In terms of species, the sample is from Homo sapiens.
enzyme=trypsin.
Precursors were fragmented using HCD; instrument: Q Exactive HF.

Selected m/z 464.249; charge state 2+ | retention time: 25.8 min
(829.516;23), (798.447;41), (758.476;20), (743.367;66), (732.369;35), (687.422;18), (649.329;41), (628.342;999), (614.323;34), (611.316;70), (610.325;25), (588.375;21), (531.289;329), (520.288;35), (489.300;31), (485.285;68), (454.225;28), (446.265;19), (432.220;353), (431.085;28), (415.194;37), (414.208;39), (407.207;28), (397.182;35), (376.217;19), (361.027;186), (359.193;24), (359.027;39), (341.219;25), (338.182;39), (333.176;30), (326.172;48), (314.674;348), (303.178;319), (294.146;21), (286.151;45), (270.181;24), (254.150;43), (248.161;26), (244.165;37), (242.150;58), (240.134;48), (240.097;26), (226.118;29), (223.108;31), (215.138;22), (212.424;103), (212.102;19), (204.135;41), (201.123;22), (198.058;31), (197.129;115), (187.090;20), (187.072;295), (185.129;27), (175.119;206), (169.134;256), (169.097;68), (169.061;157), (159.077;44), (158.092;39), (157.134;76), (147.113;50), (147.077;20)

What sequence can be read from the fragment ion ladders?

The precursor m/z of 464.249 at charge 2+ translates to a neutral mass of 926.483 Da.

y series, reading in from the C-terminus, initial value water plus a proton (19.018):
y1 175.119: +156.101 = R
y2 303.178: +128.059 = Q
y3 432.220: +129.042 = E
y4 531.289: +99.069 = V
y5 628.342: +97.053 = P
y7 798.447: +170.105 = a gap, perhaps A + V, or G + L/I
Interval from the last y ion to the full peptide (MH+): 129.04 = E

So far the sequence reads E<170.105>PVEQR, with masses in place of the unread parts.

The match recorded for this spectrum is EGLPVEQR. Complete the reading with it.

The gap of 170.105 is GL, calculated 170.106.
Total: 926.482 Da calculated, 926.483 Da from the precursor.

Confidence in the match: 0.99
What each peak is: 175.12 is y1, 303.18 is y2, 432.22 is y3, 531.29 is y4, 628.34 is y5, 314.67 is y5²⁺, 798.45 is y7, 187.07 is b2, 158.09 is y1-NH3, 286.15 is y2-NH3, 414.21 is y3-H2O, 415.19 is y3-NH3, 610.33 is y5-H2O, 611.32 is y5-NH3, 169.06 is b2-H2O, 159.08 is a2, 169.13 is int PV-CO, 197.13 is int PV, 326.17 is int PVE